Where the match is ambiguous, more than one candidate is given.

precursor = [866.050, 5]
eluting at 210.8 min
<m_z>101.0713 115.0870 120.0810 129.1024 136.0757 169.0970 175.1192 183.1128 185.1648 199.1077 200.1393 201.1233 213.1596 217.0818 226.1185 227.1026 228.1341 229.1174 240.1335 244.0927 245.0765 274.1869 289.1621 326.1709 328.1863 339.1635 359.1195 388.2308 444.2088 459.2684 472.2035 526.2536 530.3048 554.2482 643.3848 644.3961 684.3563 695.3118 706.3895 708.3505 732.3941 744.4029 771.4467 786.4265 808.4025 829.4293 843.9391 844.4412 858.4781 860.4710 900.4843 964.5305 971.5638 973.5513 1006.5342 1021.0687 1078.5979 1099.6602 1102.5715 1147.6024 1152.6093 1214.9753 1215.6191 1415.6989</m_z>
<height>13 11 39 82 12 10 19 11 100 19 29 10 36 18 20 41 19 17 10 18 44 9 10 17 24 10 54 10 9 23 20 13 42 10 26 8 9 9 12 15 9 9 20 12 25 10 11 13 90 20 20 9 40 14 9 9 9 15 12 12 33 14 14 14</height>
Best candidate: VLDENLADPQ(deam)AEDRPLVFFDLKIDNETQKISQLAAVNR (prob. 70%) or VLDENLADPQAEDRPLVFFDLKIDNETQKISQLAAVNR at M+1 (prob. 20%) or VLDEN(deam)LADPQAEDRPLVFFDLKIDNETQKISQLAAVNR (prob. 10%)
Source protein: Protein PML (PML, P29590)
Residues: 595-632
Marked peaks (top candidate):
101.0713 imm. Q
120.0810 imm. F
175.1192 y1
183.1128 int. IS-18
185.1648 a2
199.1077 int. PQ(deam)-28
200.1393 int. NL-28
201.1233 int. IS
213.1596 b2
217.0818 int. DE-28
227.1026 int. PQ(deam)
228.1341 int. NL
229.1174 int. LD
244.0927 int. EN
245.0765 int. DE
289.1621 y2
328.1863 b3
359.1195 int. DEN
388.2308 y3
459.2684 y4
472.2035 int. LDEN
530.3048 y5
554.2482 b5-17
643.3848 y6
684.3563 b6
771.4467 y7
786.4265 y14(2+)
843.9391 y15(2+)
844.4412 y15(2+)+i
858.4781 y8
900.4843 y16(2+)
964.5305 y17(2+)
971.5638 y9
1021.0687 y18(2+)
1099.6602 y10

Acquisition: The sample is from Homo sapiens. Enzymatic digestion was performed using trypsin. Tandem mass spectra were obtained by HCD.